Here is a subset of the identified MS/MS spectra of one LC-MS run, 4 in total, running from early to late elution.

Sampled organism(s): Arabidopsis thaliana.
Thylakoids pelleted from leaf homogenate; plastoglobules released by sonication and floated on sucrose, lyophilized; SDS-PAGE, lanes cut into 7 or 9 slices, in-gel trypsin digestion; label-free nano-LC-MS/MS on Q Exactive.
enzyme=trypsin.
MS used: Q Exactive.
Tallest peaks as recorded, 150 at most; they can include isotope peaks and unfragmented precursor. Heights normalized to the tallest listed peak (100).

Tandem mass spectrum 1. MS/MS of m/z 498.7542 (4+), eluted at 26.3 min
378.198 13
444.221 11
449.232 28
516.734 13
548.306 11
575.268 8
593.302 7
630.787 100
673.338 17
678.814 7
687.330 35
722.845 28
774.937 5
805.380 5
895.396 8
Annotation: 630.787 [b11(2+)] | 687.330 [b12(2+)] | 722.845 [b13(2+)] | 449.232 [y5] | 378.198 [y4] | 516.734 [b9(2+)] | 548.306 [y6] | 895.396 [b8] | 678.814 [b12-NH3(2+)]
Ranking:
1. RSYSGNETHLDLAVASGSK	0.90
Formula: C83H134N26O31 | Monoisotopic mass: 1990.9708 Da | Measured neutral mass: 1990.988 Da

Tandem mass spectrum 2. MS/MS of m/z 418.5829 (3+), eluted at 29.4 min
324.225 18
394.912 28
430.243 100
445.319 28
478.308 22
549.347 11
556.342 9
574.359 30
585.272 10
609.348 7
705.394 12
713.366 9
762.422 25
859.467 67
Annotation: 430.243 [y8(2+)] | 859.467 [y8] | 574.359 [y5] | 445.319 [y4] | 762.422 [y7] | 478.308 [internal PLIPG] | 705.394 [y6] | 549.347 [b6] | 585.272 [internal PGMEAV] | 556.342 [y5-H2O] | 609.348 [internal PLIPGM]
Ranking:
1. APLIPGMEAVKK	0.90
Formula: C57H100N14O15S | Monoisotopic mass: 1252.7213 Da | Measured neutral mass: 1252.727 Da

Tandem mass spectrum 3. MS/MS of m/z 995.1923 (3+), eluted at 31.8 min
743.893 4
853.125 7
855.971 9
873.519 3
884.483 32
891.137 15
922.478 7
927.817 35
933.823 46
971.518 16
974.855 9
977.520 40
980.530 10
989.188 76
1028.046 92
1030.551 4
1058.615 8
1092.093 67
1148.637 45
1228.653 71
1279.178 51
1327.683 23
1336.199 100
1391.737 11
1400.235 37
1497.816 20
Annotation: 1336.199 [y24(2+)] | 1028.046 [y19(2+)] | 989.188 [precursor-H2O(3+)] | 1228.653 [y22(2+)] | 1092.093 [y20(2+)] | 1279.178 [y23(2+)] | 933.823 [y25(3+)] | 1148.637 [y21(2+)] | 977.520 [y18(2+)] | 1400.235 [y25(2+)] | 884.483 [y17(2+)] | 1327.683 [y24-NH3(2+)] | 1497.816 [y14] | 971.518 [y26(3+)] | 891.137 [y24(3+)] | 855.971 [y16(2+)] | 1058.615 [y10] | 743.893 [b13(2+)] | 1030.551 [b9] | 873.519 [y8]
Ranking:
1. ALQNTC[Carbamidomethyl]LKTWGGRPENVNAAQTTLLAR	0.99
Formula: C127H211N41O40S | Monoisotopic mass: 2982.5458 Da | Measured neutral mass: 2982.555 Da

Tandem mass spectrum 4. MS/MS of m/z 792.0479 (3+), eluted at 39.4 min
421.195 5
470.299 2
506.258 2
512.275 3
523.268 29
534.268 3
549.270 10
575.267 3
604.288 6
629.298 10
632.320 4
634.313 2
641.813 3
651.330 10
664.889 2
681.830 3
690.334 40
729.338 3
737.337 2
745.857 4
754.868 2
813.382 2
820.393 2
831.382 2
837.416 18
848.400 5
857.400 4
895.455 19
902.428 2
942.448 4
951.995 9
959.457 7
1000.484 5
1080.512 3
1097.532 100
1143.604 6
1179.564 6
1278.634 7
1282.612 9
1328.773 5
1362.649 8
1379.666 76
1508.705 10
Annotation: 1097.532 [y8] | 1379.666 [y11] | 690.334 [y11(2+)] | 523.268 [y4] | 837.416 [y6] | 549.270 [y8(2+)] | 1508.705 [y12] | 651.330 [y5] | 1282.612 [y10] | 1362.649 [y11-NH3] | 1000.484 [y7] | 848.400 [b7-H2O] | 745.857 [y12-H2O(2+)] | 1080.512 [y8-NH3] | 575.267 [internal QPYW] | 641.813 [y10(2+)] | 729.338 [internal PGQPYW] | 681.830 [y11-NH3(2+)] | 506.258 [y4-NH3] | 820.393 [y6-NH3] | 754.868 [y12(2+)] | 634.313 [y5-NH3]
Ranking:
1. GNFFLTWEPGQPYWQPHNR	0.90
Formula: C113H148N30O28 | Monoisotopic mass: 2373.1079 Da | Measured neutral mass: 2373.122 Da